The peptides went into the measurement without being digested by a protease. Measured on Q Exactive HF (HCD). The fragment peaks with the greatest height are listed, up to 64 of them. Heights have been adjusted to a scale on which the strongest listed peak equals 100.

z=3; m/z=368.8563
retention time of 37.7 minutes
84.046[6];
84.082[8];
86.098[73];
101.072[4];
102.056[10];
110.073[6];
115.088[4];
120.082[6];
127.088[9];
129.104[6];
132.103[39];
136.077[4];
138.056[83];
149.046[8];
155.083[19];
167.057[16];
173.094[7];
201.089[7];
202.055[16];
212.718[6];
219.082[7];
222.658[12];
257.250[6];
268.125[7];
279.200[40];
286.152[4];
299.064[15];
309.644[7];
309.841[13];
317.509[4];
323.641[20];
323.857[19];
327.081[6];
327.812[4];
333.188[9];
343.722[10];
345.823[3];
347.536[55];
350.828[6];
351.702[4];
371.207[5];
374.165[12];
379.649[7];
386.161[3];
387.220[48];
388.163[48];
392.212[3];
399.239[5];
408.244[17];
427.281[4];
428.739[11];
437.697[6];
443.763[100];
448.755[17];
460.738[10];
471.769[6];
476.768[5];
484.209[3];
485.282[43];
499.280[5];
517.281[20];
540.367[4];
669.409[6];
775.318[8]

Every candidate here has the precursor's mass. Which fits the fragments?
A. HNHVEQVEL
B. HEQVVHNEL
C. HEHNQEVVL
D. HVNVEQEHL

C, sequence HEHNQEVVL. Ion matches (b and y): 1 for A, 1 for B, 5 for C and 1 for D.

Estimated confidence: almost certain, 99%
Peak labels:
84.046 → imm. E-H2O
86.098 → imm. L/I
101.072 → imm. Q
102.056 → imm. E
110.073 → imm. H
132.103 → y(1)
323.641 → b(5)++
379.649 → b(6)-NH3++
386.161 → b(3)-H2O
388.163 → b(6)++
437.697 → b(7)++
775.318 → b(6)